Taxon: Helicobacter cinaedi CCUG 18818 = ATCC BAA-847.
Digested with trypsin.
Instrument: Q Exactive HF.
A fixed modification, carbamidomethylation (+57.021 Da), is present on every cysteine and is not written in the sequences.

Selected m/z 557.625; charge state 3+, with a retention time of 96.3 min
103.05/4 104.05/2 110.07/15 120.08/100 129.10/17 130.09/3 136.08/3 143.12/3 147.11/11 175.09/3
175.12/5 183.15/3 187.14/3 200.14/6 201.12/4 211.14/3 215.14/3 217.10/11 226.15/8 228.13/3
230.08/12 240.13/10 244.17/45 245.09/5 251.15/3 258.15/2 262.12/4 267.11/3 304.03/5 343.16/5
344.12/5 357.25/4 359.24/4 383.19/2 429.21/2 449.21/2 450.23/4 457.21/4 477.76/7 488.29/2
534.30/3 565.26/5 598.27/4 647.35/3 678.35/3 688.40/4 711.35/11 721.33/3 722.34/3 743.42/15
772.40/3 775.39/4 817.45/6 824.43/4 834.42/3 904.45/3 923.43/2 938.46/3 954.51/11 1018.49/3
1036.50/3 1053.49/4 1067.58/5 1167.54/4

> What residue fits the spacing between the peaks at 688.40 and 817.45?
They sit 129.05 apart, and that matches glutamate (E) (residue mass 129.04).

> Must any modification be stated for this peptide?
None.

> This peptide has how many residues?
Number of residues: 14.

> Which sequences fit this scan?
FNDNIIHESIMLPK
Probability correct: 99%

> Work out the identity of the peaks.
imm. M	104.05
imm. H	110.07
imm. F	120.08
y1-H2O	129.10
y1-NH3	130.09
y1	147.11
int. LP-CO	183.15
int. NI-CO	200.14
int. SI	201.12
int. LP	211.14
y2-H2O	226.15
int. NI	228.13
int. ND	230.08
y2	244.17
b2-NH3	245.09
int. IH	251.15
b2	262.12
int. HE	267.11
int. DNI	343.16
int. NDN	344.12
y3	357.25
int. NDNI	457.21
y8++	477.76
y4	488.29
y9++	534.30
y6	688.40
y7	817.45
y8	954.51
y9	1067.58

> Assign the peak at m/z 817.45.
The annotation at m/z 817.45 is y7, which stands for the last 7 residues (ESIMLPK), charge 1+.

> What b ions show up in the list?
b2.